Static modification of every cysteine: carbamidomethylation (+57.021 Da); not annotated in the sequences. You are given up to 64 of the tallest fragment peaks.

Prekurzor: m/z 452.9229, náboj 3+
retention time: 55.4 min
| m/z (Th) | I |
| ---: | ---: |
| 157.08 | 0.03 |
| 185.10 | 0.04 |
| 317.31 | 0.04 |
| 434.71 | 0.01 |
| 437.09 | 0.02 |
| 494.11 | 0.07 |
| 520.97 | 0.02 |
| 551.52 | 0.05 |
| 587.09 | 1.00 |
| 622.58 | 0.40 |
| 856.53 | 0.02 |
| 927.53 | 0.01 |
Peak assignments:
y3 +LGK	317.31
y9^2	494.11
y10^2 +D	551.52
y11^2 +A	587.09
y12^2 +A	622.58
b2 +IA	185.10
y8-NH3	856.53
a2	157.08
Peptide: IAADLERVGDLGK (prob. 0.99)
Modified residues: none; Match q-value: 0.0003; Protein's organism: Rhizobium leguminosarum; Residues whose order the peaks leave open: L5-D10, L11-K13

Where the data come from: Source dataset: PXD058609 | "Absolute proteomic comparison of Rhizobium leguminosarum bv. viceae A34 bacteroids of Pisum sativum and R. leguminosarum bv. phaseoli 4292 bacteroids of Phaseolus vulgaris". Bacteroids purified from nodules, proteins acetone-precipitated, reduced, alkylated, digested with trypsin/Lys-C, spiked with Hi3 Phos B standard; nanoACQUITY UPLC 100 min gradient, LTQ-Orbitrap. Sample conditions: material: root nodule bacteroids. Peptides were generated by digestion with trypsin. Note that the data were acquired on LTQ Orbitrap with CID fragmentation. Expect fragment mass errors of up to 0.5 m/z.